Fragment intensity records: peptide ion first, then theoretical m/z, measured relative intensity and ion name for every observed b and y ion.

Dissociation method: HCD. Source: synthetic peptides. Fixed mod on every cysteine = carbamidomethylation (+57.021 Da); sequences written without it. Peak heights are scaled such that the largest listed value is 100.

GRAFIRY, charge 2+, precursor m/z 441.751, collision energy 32
182.081 ... 19 <y1>
214.130 ... 18 <b2>
285.167 ... 5 <b3>
338.182 ... 10 <y2>
351.214 ... 42 <b6++>
413.240 ... 6 <y6++>
432.235 ... 55 <b4>
451.266 ... 21 <y3>
545.319 ... 59 <b5>
598.335 ... 45 <y4>
669.372 ... 100 <y5>

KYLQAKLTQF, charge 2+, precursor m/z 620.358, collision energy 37
166.086 ... 92 <y1>
292.166 ... 69 <b2>
294.145 ... 46 <y2>
395.193 ... 31 <y3>
405.250 ... 46 <b3>
423.266 ... 46 <b7++>
473.790 ... 15 <b8++>
508.277 ... 15 <y4>
533.308 ... 23 <b4>
537.819 ... 8 <b9++>
604.345 ... 100 <b5>
636.372 ... 77 <y5>
707.409 ... 69 <y6>
732.440 ... 54 <b6>
835.467 ... 23 <y7>
845.524 ... 23 <b7>
946.572 ... 31 <b8>
948.551 ... 38 <y8>
1111.615 ... 15 <y9>

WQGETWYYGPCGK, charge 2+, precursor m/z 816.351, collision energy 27
204.134 ... 9 <y2>
315.145 ... 40 <b2>
364.165 ... 2 <y3>
372.167 ... 6 <b3>
461.218 ... 22 <y4>
501.209 ... 7 <b4>
518.239 ... 53 <y5>
602.257 ... 1 <b5>
681.302 ... 44 <y6>
723.311 ... 4 <y12++>
844.366 ... 43 <y7>
951.400 ... 2 <b7>
1030.445 ... 24 <y8>
1114.463 ... 2 <b8>
1131.493 ... 27 <y9>
1171.484 ... 1 <b9>
1260.535 ... 8 <y10>
1317.557 ... 100 <y11>
1428.568 ... 12 <b11>
1445.615 ... 8 <y12>
1485.589 ... 2 <b12>

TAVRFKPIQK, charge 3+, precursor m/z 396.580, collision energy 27
147.113 ... 14 <y1>
173.092 ... 30 <b2>
243.158 ... 35 <y4++>
272.160 ... 2 <b3>
275.171 ... 14 <y2>
352.216 ... 4 <b6++>
388.255 ... 8 <y3>
400.742 ... 7 <b7++>
428.262 ... 6 <b4>
457.285 ... 4 <b8++>
458.790 ... 6 <y7++>
485.308 ... 57 <y4>
508.324 ... 100 <y8++>
521.314 ... 5 <b9++>
543.843 ... 82 <y9++>
575.330 ... 4 <b5>
703.425 ... 21 <b6>
760.472 ... 2 <y6>
913.562 ... 2 <b8>

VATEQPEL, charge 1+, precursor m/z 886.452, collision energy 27
171.113 ... 3 <b2>
261.145 ... 5 <y2>
272.160 ... 10 <b3>
358.197 ... 100 <y3>
401.203 ... 16 <b4>
486.256 ... 22 <y4>
529.262 ... 99 <b5>
615.298 ... 3 <y5>
626.314 ... 6 <b6>
716.346 ... 7 <y6>
755.357 ... 12 <b7>
787.383 ... 1 <y7>